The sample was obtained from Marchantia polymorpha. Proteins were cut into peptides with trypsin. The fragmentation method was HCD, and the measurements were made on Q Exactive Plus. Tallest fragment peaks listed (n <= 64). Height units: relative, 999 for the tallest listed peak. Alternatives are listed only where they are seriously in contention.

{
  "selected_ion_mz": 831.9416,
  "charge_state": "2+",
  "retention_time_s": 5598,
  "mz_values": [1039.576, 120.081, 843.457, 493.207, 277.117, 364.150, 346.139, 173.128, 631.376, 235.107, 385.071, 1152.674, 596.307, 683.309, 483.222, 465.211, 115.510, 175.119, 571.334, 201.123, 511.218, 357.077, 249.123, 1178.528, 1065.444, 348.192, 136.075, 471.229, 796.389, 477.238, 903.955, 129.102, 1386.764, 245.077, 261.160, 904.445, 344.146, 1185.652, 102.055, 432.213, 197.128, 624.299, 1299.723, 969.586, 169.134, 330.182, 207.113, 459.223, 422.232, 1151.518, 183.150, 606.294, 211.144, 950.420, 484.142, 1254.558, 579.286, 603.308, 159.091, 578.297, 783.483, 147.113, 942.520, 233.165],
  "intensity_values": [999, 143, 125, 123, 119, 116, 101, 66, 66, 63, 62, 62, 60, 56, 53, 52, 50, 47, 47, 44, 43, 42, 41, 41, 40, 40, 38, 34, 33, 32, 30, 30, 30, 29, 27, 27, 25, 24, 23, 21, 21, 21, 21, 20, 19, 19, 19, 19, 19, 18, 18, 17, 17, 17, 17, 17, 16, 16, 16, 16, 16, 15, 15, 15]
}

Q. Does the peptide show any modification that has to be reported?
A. Modifications to report: none.

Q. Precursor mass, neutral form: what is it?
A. (m/z − 1.00728) × 2 = 1661.869 Da.

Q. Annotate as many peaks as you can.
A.
y_9 1039.576
imm F 120.081
y_7 843.457
b_4-H2O 493.207
b_2 277.117
b_3 364.150
b_3-H2O 346.139
y_5 631.376
internal SF 235.107
y_10 1152.674
a_5 596.307
a_4 483.222
y_1 175.119
b_4 511.218
a_2 249.123
internal SFI 348.192
y_12 1386.764
internal FI 261.160
imm E 102.055
internal PV 197.128
b_5 624.299
y_11 1299.723
internal PV-CO 169.134
internal SFI-H2O 330.182
internal SF-CO 207.113
y_7^2+ 422.232
internal IP-CO 183.150
b_5-H2O 606.294
internal IP 211.144
y_8 942.520
internal FI-CO 233.165

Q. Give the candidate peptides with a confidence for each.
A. FESFIPVPDTLLER
Est. probability: 0.99

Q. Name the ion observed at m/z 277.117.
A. m/z 277.117 is labelled b_2, which refers to the first 2 residues (FE), charge 1+.

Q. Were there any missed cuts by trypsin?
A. There are none.

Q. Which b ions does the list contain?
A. b2, b3, b4 and b5.